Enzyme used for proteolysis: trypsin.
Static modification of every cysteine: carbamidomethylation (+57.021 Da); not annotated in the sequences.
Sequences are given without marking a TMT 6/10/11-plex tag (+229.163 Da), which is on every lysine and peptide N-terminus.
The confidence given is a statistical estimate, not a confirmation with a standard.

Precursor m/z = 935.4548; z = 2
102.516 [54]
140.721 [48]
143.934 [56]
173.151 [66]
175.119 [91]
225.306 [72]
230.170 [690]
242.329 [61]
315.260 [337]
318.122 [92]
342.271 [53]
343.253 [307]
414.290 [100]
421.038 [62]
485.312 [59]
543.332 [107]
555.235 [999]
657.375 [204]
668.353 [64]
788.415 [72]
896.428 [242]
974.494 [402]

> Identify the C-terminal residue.
The residue is arginine (R).

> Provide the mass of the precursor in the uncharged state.
The neutral mass is 1868.895 Da, from (m/z − 1.00728) × 2.

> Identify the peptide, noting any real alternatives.
IAENMADLIDGYCR (confidence 0.99)

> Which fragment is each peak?
y1: 175.119
y4: 555.235
y7: 896.428
b1: 343.253
b2: 414.290
b3: 543.332
b4: 657.375
b5: 788.415
y2-NH3: 318.122
a1: 315.260
intact tag: 230.170

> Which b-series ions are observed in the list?
b1, b2, b3, b4 and b5.